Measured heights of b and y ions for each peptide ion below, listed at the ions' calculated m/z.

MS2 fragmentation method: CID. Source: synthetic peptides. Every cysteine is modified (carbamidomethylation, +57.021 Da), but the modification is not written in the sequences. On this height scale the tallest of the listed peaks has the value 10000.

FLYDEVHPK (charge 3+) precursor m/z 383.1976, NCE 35
(724.362,200) y6
(609.336,400) y5
(501.240,400) b8^2+
(500.759,900) y8^2+
(480.293,200) y4
(444.217,10000) y7^2+
(362.685,400) y6^2+
(261.160,1300) b2
(244.166,400) y2
(240.650,300) y4^2+

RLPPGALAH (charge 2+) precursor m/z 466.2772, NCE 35
(776.478,10000) b8
(775.446,800) y8
(705.441,2500) b7
(662.362,1100) y7
(592.357,1500) b6
(565.309,400) y6
(521.319,200) b5
(411.235,200) y4
(388.742,500) b8^2+
(388.227,100) y8^2+
(367.245,200) b3
(353.224,400) b7^2+
(340.198,300) y3
(331.685,300) y7^2+
(296.682,200) b6^2+
(270.192,700) b2
(234.632,100) y5^2+
(227.114,1400) y2
(156.077,4099) y1

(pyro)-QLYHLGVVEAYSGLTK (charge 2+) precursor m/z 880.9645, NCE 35
(1614.816,300) b15
(1513.769,700) b14
(1400.684,400) b13
(1373.742,100) y13
(1343.663,200) b12
(1256.631,800) b11
(1236.683,3201) y12
(1123.599,10000) y11
(1093.568,1200) b10
(1066.578,1200) y10
(1022.531,1300) b9
(967.509,5298) y9
(893.488,1100) b8
(868.441,1899) y8
(807.912,400) b15^2+
(794.420,3999) b7
(768.906,400) y14^2+
(739.398,1600) y7
(695.351,2500) b6
(687.375,2300) y13^2+
(668.361,1000) y6
(638.330,3401) b5
(547.287,100) b10^2+
(525.246,6299) b4
(505.298,1000) y5
(418.266,300) y4
(361.245,100) y3

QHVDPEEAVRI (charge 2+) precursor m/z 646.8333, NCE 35
(1027.542,3333) y9
(928.473,4167) y8
(813.446,10000) y7
(587.351,833) y5
(582.804,833) y10^2+
(581.286,1666) b10^2+
(480.220,833) b4
(458.309,1666) y4
(365.193,1666) b3
(288.203,2500) y2

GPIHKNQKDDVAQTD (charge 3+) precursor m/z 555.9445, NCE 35
(766.894,1899) b14^2+
(756.376,200) y13^2+
(716.371,10000) b13^2+
(699.834,400) y12^2+
(652.341,2200) b12^2+
(616.823,1200) b11^2+
(567.257,400) y10^2+
(533.257,200) y5
(509.775,200) b9^2+
(452.262,200) b8^2+
(434.188,200) y4
(363.151,100) y3
(235.092,1100) y2